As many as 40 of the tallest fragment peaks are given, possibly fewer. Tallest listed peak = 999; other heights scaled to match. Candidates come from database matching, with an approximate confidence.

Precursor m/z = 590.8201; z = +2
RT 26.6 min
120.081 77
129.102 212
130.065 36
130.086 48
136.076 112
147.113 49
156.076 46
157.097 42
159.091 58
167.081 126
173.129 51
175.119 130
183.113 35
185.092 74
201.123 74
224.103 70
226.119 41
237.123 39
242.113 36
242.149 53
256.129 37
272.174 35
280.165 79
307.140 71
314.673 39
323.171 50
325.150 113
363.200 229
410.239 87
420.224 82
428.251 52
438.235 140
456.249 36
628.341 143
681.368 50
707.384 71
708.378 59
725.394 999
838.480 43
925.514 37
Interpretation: TGPSLPPGTPTR
Confidence in the match: secure
Runners-up: nothing close
PTMs: none | Chemical formula: C51H85N15O17 | Calculated monoisotopic mass: 1179.6248 Da | Precursor error: +0.7 ppm | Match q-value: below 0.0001 | Organism: Mus musculus | Measured neutral mass: 1179.626 Da | Specificity: one end was not made by the enzyme | Order not shown by the fragments: T1-P3, P7-T11
Peak annotations: 157.097 = int PS-28 | 167.081 = int PS-18 | 173.129 = int SL-28 | 175.119 = y1 | 183.113 = int SL-18 | 185.092 = int PS | 201.123 = int SL | 224.103 = int GPS-18 | 242.113 = int GPS | 256.129 = b3 | 314.673 = y6^2 | 325.150 = b4-18 | 363.200 = y7^2 | 428.251 = a5 | 438.235 = b5-18 | 456.249 = b5 | 628.341 = y6 | 708.378 = y7-17 | 725.394 = y7 | 838.480 = y8 | 925.514 = y9

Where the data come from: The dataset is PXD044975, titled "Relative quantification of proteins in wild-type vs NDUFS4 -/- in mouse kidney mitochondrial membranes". Sample: Mus musculus. Sample details: material: kidney mitochondrial membranes; genotype: Ndufs4 knockout (-/-); health: Leigh syndrome model; time: age 4-5 weeks. Digestion: trypsin. Instrument = Q Exactive HF; fragmentation = HCD.